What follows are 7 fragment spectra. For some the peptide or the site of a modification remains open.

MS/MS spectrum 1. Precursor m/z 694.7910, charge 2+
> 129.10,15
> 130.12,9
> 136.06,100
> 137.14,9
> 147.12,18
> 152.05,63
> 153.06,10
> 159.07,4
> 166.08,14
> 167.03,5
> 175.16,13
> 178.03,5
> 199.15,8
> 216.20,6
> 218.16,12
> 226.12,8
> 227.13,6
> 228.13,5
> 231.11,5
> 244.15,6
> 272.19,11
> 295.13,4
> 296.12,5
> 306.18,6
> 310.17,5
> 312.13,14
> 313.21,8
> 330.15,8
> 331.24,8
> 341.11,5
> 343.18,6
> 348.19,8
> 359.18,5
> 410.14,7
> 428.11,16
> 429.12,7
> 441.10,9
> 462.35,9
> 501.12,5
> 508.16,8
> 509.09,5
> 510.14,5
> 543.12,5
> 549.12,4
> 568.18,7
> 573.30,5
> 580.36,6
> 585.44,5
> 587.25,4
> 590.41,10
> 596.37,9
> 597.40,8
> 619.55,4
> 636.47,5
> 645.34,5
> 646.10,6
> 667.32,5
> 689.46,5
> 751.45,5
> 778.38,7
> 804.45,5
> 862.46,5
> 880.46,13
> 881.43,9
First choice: unassigned

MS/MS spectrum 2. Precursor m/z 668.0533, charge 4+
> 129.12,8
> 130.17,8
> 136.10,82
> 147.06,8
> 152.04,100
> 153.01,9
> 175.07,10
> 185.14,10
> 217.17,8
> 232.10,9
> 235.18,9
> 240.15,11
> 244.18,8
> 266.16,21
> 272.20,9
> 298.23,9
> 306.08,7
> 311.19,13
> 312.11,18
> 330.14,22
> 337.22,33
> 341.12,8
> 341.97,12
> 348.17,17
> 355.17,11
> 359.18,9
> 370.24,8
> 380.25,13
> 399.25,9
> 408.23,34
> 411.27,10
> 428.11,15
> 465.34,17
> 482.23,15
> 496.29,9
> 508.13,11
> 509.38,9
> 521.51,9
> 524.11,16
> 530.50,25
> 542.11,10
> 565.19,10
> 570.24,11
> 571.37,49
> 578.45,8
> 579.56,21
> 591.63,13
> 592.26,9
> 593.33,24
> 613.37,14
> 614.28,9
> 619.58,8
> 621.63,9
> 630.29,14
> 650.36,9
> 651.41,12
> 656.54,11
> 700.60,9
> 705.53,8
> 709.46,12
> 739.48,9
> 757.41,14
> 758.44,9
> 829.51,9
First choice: no reliable match

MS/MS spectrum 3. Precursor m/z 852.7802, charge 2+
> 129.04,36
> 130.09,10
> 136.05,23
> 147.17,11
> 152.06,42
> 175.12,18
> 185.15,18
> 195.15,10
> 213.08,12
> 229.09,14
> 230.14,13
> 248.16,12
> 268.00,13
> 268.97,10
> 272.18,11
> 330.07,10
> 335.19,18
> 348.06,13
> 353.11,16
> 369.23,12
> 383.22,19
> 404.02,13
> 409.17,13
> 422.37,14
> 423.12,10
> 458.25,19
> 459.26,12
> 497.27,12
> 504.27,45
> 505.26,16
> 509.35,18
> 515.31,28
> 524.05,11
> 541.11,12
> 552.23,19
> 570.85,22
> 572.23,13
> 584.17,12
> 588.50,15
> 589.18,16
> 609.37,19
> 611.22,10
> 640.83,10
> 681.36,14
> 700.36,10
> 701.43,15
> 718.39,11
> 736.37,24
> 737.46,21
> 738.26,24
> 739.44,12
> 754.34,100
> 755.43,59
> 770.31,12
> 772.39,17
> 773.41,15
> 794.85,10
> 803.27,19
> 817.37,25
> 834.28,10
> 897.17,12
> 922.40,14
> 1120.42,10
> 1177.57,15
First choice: ETTGS(+79.97)ES(+79.97)DGGDSSSTK - 0.45; or ETT(+79.97)GSES(+79.97)DGGDSSSTK - 0.25; or ET(+79.97)TGSES(+79.97)DGGDSSSTK - 0.20
The doubt is over which residue is modified.
Protein: SH3 domain-containing kinase-binding protein 1 (Sh3kbp1, Q8R550)
Interpreted peaks, taking the likeliest candidate:
> 129.04,36 [y1-H2O]
> 130.09,10 [n/a]
> 136.05,23 [n/a]
> 147.17,11 [y1]
> 152.06,42 [n/a]
> 175.12,18 [n/a]
> 185.15,18 [n/a]
> 195.15,10 [n/a]
> 213.08,12 [b2-H2O]
> 229.09,14 [n/a]
> 230.14,13 [n/a]
> 248.16,12 [y2]
> 268.00,13 [n/a]
> 268.97,10 [n/a]
> 272.18,11 [n/a]
> 330.07,10 [n/a]
> 335.19,18 [y3]
> 348.06,13 [n/a]
> 353.11,16 [n/a]
> 369.23,12 [n/a]
> 383.22,19 [n/a]
> 404.02,13 [n/a]
> 409.17,13 [n/a]
> 422.37,14 [y4]
> 423.12,10 [n/a]
> 458.25,19 [b5-H3PO4]
> 459.26,12 [n/a]
> 497.27,12 [n/a]
> 504.27,45 [n/a]
> 505.26,16 [n/a]
> 509.35,18 [y5]
> 515.31,28 [n/a]
> 524.05,11 [n/a]
> 541.11,12 [n/a]
> 552.23,19 [n/a]
> 570.85,22 [n/a]
> 572.23,13 [n/a]
> 584.17,12 [n/a]
> 588.50,15 [n/a]
> 589.18,16 [n/a]
> 609.37,19 [n/a]
> 611.22,10 [n/a]
> 640.83,10 [n/a]
> 681.36,14 [y7]
> 700.36,10 [n/a]
> 701.43,15 [n/a]
> 718.39,11 [n/a]
> 736.37,24 [n/a]
> 737.46,21 [n/a]
> 738.26,24 [y8]
> 739.44,12 [y8 M+1]
> 754.34,100 [b7-H3PO4]
> 755.43,59 [b7-H3PO4 M+1]
> 770.31,12 [n/a]
> 772.39,17 [n/a]
> 773.41,15 [n/a]
> 794.85,10 [n/a]
> 803.27,19 [n/a]
> 817.37,25 [n/a]
> 834.28,10 [b7-H2O]
> 897.17,12 [n/a]
> 922.40,14 [y10-H3PO4]
> 1120.42,10 [n/a]
> 1177.57,15 [n/a]

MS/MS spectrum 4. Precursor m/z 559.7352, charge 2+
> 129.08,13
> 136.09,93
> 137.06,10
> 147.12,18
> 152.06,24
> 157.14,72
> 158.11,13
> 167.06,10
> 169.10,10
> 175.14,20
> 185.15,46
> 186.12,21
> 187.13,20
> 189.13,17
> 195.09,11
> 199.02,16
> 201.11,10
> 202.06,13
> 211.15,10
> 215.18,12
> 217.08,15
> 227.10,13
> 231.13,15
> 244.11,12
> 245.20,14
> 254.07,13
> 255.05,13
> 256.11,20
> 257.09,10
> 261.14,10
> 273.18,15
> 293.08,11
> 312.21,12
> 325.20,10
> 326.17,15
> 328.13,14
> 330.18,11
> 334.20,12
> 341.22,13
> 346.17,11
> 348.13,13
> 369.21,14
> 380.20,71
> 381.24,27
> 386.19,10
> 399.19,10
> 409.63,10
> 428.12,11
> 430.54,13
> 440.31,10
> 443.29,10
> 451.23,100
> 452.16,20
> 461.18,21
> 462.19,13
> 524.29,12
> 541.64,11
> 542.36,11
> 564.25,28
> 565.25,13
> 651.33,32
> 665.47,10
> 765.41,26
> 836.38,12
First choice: unidentified

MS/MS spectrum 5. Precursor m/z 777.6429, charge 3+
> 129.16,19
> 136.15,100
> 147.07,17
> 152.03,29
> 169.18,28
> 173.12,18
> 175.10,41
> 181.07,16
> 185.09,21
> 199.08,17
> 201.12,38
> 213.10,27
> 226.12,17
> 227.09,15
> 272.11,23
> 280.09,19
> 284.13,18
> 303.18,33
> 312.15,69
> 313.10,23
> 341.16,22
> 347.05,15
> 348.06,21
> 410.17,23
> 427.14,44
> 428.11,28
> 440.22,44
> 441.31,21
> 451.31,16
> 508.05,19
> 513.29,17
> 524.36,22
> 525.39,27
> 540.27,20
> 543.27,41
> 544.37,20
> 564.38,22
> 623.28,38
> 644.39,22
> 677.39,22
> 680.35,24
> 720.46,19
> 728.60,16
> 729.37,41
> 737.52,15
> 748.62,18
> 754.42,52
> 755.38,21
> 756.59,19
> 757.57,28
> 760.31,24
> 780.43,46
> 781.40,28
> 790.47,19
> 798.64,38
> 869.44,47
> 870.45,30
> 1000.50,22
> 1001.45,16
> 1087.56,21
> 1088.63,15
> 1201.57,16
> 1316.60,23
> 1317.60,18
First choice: NS(+79.97)QDIT(+79.97)PVDNSMDSNIHQR - 0.99
PTMs: phosphorylation on S2 and phosphorylation on T6; Error: +1.4 ppm; Intensity explained: 37%; Bonds covered: 10 of 18; Protein: Neogenin (Neo1, P97798)
Interpreted peaks:
> 129.16,19 [n/a]
> 136.15,100 [n/a]
> 147.07,17 [n/a]
> 152.03,29 [n/a]
> 169.18,28 [n/a]
> 173.12,18 [n/a]
> 175.10,41 [y1]
> 181.07,16 [n/a]
> 185.09,21 [n/a]
> 199.08,17 [n/a]
> 201.12,38 [n/a]
> 213.10,27 [n/a]
> 226.12,17 [n/a]
> 227.09,15 [n/a]
> 272.11,23 [n/a]
> 280.09,19 [n/a]
> 284.13,18 [n/a]
> 303.18,33 [y2]
> 312.15,69 [b3-H3PO4]
> 313.10,23 [n/a]
> 341.16,22 [n/a]
> 347.05,15 [n/a]
> 348.06,21 [n/a]
> 410.17,23 [b3]
> 427.14,44 [b4-H3PO4]
> 428.11,28 [n/a]
> 440.22,44 [y3]
> 441.31,21 [n/a]
> 451.31,16 [n/a]
> 508.05,19 [n/a]
> 513.29,17 [n/a]
> 524.36,22 [n/a]
> 525.39,27 [n/a]
> 540.27,20 [b5-H3PO4]
> 543.27,41 [n/a]
> 544.37,20 [n/a]
> 564.38,22 [n/a]
> 623.28,38 [n/a]
> 644.39,22 [n/a]
> 677.39,22 [n/a]
> 680.35,24 [n/a]
> 720.46,19 [n/a]
> 728.60,16 [n/a]
> 729.37,41 [n/a]
> 737.52,15 [n/a]
> 748.62,18 [n/a]
> 754.42,52 [y6]
> 755.38,21 [y6 M+1]
> 756.59,19 [n/a]
> 757.57,28 [n/a]
> 760.31,24 [n/a]
> 780.43,46 [b13-H2O^2]
> 781.40,28 [n/a]
> 790.47,19 [n/a]
> 798.64,38 [y14-H3PO4^2]
> 869.44,47 [y7]
> 870.45,30 [y7 M+1]
> 1000.50,22 [y8]
> 1001.45,16 [y8 M+1]
> 1087.56,21 [y9]
> 1088.63,15 [y9 M+1]
> 1201.57,16 [y10]
> 1316.60,23 [y11]
> 1317.60,18 [y11 M+1]

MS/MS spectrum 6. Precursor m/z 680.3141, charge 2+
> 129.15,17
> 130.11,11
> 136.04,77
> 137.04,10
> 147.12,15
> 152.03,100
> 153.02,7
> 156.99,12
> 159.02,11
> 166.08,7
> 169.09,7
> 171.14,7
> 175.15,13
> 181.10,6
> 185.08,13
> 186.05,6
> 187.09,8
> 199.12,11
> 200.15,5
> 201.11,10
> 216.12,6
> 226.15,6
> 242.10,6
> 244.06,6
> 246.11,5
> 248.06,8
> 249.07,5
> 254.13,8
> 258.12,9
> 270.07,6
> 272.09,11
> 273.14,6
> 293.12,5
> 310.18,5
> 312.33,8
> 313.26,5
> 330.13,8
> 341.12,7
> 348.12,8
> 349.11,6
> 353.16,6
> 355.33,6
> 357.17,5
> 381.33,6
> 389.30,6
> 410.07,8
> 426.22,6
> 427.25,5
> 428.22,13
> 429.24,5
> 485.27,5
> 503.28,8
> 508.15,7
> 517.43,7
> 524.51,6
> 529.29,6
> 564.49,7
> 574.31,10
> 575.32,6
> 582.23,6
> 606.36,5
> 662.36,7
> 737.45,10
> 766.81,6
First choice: SPST(+79.97)GLYANLEK - 0.55; or SPS(+79.97)TGLYANLEK - 0.35
The doubt is over which residue is modified.
Protein: NAD-dependent protein deacetylase sirtuin-2 (Sirt2, Q8VDQ8)
Interpreted peaks, taking the likeliest candidate:
> 129.15,17 [y1-H2O]
> 130.11,11 [n/a]
> 136.04,77 [imm Y]
> 137.04,10 [n/a]
> 147.12,15 [y1]
> 152.03,100 [n/a]
> 153.02,7 [n/a]
> 156.99,12 [a2]
> 159.02,11 [n/a]
> 166.08,7 [n/a]
> 169.09,7 [n/a]
> 171.14,7 [n/a]
> 175.15,13 [n/a]
> 181.10,6 [n/a]
> 185.08,13 [b2]
> 186.05,6 [n/a]
> 187.09,8 [n/a]
> 199.12,11 [n/a]
> 200.15,5 [n/a]
> 201.11,10 [n/a]
> 216.12,6 [n/a]
> 226.15,6 [n/a]
> 242.10,6 [n/a]
> 244.06,6 [a3]
> 246.11,5 [n/a]
> 248.06,8 [n/a]
> 249.07,5 [n/a]
> 254.13,8 [b3-H2O]
> 258.12,9 [y2-H2O]
> 270.07,6 [n/a]
> 272.09,11 [b3]
> 273.14,6 [n/a]
> 293.12,5 [n/a]
> 310.18,5 [n/a]
> 312.33,8 [n/a]
> 313.26,5 [n/a]
> 330.13,8 [n/a]
> 341.12,7 [n/a]
> 348.12,8 [n/a]
> 349.11,6 [n/a]
> 353.16,6 [n/a]
> 355.33,6 [n/a]
> 357.17,5 [n/a]
> 381.33,6 [n/a]
> 389.30,6 [y3]
> 410.07,8 [n/a]
> 426.22,6 [n/a]
> 427.25,5 [n/a]
> 428.22,13 [n/a]
> 429.24,5 [n/a]
> 485.27,5 [y4-H2O]
> 503.28,8 [y4]
> 508.15,7 [n/a]
> 517.43,7 [n/a]
> 524.51,6 [n/a]
> 529.29,6 [n/a]
> 564.49,7 [n/a]
> 574.31,10 [y5]
> 575.32,6 [n/a]
> 582.23,6 [n/a]
> 606.36,5 [n/a]
> 662.36,7 [n/a]
> 737.45,10 [y6]
> 766.81,6 [n/a]

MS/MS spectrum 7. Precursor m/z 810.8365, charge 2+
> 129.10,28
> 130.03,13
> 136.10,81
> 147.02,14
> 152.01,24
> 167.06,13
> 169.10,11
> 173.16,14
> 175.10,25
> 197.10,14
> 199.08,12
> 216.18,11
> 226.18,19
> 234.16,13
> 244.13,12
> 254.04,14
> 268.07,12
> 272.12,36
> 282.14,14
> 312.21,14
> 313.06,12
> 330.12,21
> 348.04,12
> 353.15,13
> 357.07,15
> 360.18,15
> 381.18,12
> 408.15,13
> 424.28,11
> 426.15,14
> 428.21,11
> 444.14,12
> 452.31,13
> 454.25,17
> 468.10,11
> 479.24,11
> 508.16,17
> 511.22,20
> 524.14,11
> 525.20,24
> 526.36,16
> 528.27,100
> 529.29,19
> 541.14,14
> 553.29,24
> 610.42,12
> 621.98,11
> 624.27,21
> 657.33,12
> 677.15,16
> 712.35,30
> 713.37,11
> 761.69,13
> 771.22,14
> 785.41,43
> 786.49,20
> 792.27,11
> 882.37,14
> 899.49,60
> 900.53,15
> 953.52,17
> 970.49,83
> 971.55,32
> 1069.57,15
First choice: GDDS(+79.97)PVANGAEPAGQR - 0.99
PTMs: phosphorylation on S4; Error: +0.5 ppm; Intensity explained: 43%; Bonds covered: 9 of 15; Protein: Epsin-3 (Epn3, Q91W69)
Interpreted peaks:
> 129.10,28 [n/a]
> 130.03,13 [n/a]
> 136.10,81 [n/a]
> 147.02,14 [n/a]
> 152.01,24 [n/a]
> 167.06,13 [n/a]
> 169.10,11 [n/a]
> 173.16,14 [b2]
> 175.10,25 [y1]
> 197.10,14 [n/a]
> 199.08,12 [n/a]
> 216.18,11 [n/a]
> 226.18,19 [n/a]
> 234.16,13 [n/a]
> 244.13,12 [n/a]
> 254.04,14 [n/a]
> 268.07,12 [n/a]
> 272.12,36 [n/a]
> 282.14,14 [n/a]
> 312.21,14 [n/a]
> 313.06,12 [n/a]
> 330.12,21 [n/a]
> 348.04,12 [n/a]
> 353.15,13 [n/a]
> 357.07,15 [b4-H3PO4]
> 360.18,15 [y3]
> 381.18,12 [n/a]
> 408.15,13 [n/a]
> 424.28,11 [n/a]
> 426.15,14 [n/a]
> 428.21,11 [n/a]
> 444.14,12 [n/a]
> 452.31,13 [n/a]
> 454.25,17 [b5-H3PO4]
> 468.10,11 [n/a]
> 479.24,11 [n/a]
> 508.16,17 [n/a]
> 511.22,20 [n/a]
> 524.14,11 [a5]
> 525.20,24 [n/a]
> 526.36,16 [n/a]
> 528.27,100 [y5]
> 529.29,19 [y5 M+1]
> 541.14,14 [n/a]
> 553.29,24 [b6-H3PO4]
> 610.42,12 [n/a]
> 621.98,11 [n/a]
> 624.27,21 [b7-H3PO4]
> 657.33,12 [y6]
> 677.15,16 [n/a]
> 712.35,30 [n/a]
> 713.37,11 [n/a]
> 761.69,13 [n/a]
> 771.22,14 [n/a]
> 785.41,43 [y8]
> 786.49,20 [y8 M+1]
> 792.27,11 [n/a]
> 882.37,14 [y9-NH3]
> 899.49,60 [y9]
> 900.53,15 [y9 M+1]
> 953.52,17 [n/a]
> 970.49,83 [y10]
> 971.55,32 [y10 M+1]
> 1069.57,15 [y11]

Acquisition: Organism of origin: Mus musculus. The experiment used Orbitrap Fusion Lumos as its mass spectrometer. The fragment scans are low resolution (about ±0.5 m/z).